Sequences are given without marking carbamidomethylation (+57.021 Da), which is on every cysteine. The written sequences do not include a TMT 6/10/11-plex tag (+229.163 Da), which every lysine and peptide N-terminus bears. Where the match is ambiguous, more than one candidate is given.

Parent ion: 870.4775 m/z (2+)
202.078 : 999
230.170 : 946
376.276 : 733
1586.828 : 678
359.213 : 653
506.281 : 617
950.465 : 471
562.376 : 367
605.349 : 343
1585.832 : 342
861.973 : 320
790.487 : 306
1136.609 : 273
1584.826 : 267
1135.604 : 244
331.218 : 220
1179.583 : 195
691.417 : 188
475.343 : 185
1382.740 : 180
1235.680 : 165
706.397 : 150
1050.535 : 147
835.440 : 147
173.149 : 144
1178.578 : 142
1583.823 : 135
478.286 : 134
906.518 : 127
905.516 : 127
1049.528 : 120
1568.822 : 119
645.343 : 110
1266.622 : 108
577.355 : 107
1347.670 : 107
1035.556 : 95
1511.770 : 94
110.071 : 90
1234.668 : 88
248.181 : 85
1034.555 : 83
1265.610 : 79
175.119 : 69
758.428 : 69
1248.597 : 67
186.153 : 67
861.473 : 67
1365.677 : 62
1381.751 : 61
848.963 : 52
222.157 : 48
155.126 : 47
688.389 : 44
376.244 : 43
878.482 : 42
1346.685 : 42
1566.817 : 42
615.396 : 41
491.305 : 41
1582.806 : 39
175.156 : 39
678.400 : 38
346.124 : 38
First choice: EFVTEDVESVK
Certainty: almost certain
Modified residues: only the fixed ones; Calculated mass: 1738.9395 Da; Mass error: +0.6 ppm; Intensity explained: 62%; Bond coverage: 10 of 10; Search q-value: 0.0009; Observed mass: 1738.940 Da; Order taken from the database: none
Ions assigned:
202.078 : 999 ?
230.170 : 946 whole tag
376.276 : 733 y1
1586.828 : 678 ?
359.213 : 653 b1
506.281 : 617 b2
950.465 : 471 b6
562.376 : 367 y3
605.349 : 343 b3
1585.832 : 342 ?
861.973 : 320 ?
790.487 : 306 y5
1136.609 : 273 y8 iso1
1584.826 : 267 ?
1135.604 : 244 y8
331.218 : 220 a1
1179.583 : 195 b8 iso1
691.417 : 188 y4
475.343 : 185 y2
1382.740 : 180 ?
1235.680 : 165 ?
706.397 : 150 b4
1050.535 : 147 b7 iso1
835.440 : 147 b5
173.149 : 144 ?
1178.578 : 142 b8
1583.823 : 135 ?
478.286 : 134 a2
906.518 : 127 y6 iso1
905.516 : 127 y6
1049.528 : 120 b7
1568.822 : 119 ?
645.343 : 110 ?
1266.622 : 108 b9 iso1
577.355 : 107 a3
1347.670 : 107 ?
1035.556 : 95 y7 iso1
1511.770 : 94 ?
110.071 : 90 ?
1234.668 : 88 y9
248.181 : 85 ?
1034.555 : 83 y7
1265.610 : 79 b9
175.119 : 69 ?
758.428 : 69 ?
1248.597 : 67 ?
186.153 : 67 ?
861.473 : 67 precursor-H2O^2
1365.677 : 62 ?
1381.751 : 61 y10
848.963 : 52 ?
222.157 : 48 ?
155.126 : 47 ?
688.389 : 44 b4-H2O
376.244 : 43 ?
878.482 : 42 ?
1346.685 : 42 ?
1566.817 : 42 ?
615.396 : 41 ?
491.305 : 41 ?
1582.806 : 39 ?
175.156 : 39 ?
678.400 : 38 a4
346.124 : 38 int TED

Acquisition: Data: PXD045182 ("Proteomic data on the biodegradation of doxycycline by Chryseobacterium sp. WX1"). The sample material stems from Chryseobacterium sp. P567. The sample: strain: WX1; material: cells; time: 24 h; medium: doxycycline degradation medium. Digest: trypsin. Note that the data were acquired on Orbitrap Exploris 480 with HCD fragmentation.